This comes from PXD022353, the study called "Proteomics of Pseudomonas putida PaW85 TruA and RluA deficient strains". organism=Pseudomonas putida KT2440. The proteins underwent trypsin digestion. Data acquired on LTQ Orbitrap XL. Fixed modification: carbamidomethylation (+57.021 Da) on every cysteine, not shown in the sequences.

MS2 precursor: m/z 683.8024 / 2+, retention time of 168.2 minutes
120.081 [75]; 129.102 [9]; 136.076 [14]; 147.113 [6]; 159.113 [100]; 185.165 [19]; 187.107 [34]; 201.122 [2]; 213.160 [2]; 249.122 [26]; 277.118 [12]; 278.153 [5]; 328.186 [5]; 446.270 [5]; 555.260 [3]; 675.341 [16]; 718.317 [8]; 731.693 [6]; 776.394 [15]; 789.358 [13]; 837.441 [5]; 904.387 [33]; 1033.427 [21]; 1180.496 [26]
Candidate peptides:
1) SVFEDAYNYMK [firm, 99%]
Calculated monoisotopic mass: 1365.5911 Da
Error: -0.6 ppm
Intensity explained: 84%
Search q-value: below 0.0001
Organism: Pseudomonas putida
Precursor neutral mass: 1365.590 Da
Residues whose order the peaks leave open: S1-V2, N8-Y9
Marked peaks:
120.081: immonium F
129.102: y1-H2O
136.076: immonium Y
147.113: y1
159.113: a2
187.107: b2
249.122: int. FE-CO
277.118: int. FE
278.153: y2
555.260: y4
718.317: y5
789.358: y6
904.387: y7
1033.427: y8
1180.496: y9